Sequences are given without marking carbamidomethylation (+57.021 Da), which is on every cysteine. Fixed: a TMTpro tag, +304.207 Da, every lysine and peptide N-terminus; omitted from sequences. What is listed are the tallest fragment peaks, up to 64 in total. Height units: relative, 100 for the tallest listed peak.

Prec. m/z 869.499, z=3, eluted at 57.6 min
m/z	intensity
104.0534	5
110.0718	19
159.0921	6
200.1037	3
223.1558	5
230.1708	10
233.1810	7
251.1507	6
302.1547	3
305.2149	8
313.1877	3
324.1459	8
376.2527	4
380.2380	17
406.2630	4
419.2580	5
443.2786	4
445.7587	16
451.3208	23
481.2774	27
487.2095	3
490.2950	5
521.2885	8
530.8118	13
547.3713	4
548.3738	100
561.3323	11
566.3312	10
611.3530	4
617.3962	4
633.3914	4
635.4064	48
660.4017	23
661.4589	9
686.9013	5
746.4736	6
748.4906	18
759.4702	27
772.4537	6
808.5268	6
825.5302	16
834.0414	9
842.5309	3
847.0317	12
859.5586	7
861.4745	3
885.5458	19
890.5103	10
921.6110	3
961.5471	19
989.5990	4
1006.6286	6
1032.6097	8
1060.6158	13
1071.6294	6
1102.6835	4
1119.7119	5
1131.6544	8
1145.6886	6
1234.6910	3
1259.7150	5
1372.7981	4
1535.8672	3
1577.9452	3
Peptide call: NAAVVMAVAQLYWHISPK - 99%
PTMs: only the fixed ones; Molecular formula: C109[13C]14H194N26[15N]4O29S; Intensity explained: 64%; From protein: AP-3 complex subunit beta-1 (AP3B1, O00203); Neutral mass: 2605.475 Da
Identified fragments:
  104.0534 imm M
  110.0718 imm H
  159.0921 imm W
  200.1037 int AQ
  223.1558 int HI-CO
  251.1507 int HI
  302.1547 int VMA
  305.2149 whole tag
  313.1877 int AQL
  324.1459 int WH
  419.2580 b1
  443.2786 y5(2+)
  451.3208 y1
  487.2095 int YWH
  490.2950 b2
  548.3738 y2
  561.3323 b3
  617.3962 y3-H2O
  635.4064 y3
  660.4017 b4
  748.4906 y4
  759.4702 b5
  885.5458 y5
  890.5103 b6
  961.5471 b7
  1060.6158 b8
  1071.6294 y6
  1131.6544 b9
  1234.6910 y7
  1259.7150 b10
  1372.7981 b11
  1535.8672 b12

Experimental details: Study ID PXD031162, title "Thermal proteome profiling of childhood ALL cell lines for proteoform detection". Species sampled: Homo sapiens. The digest was prepared with trypsin. Acquisition details: instrument Q Exactive HF, fragmentation HCD.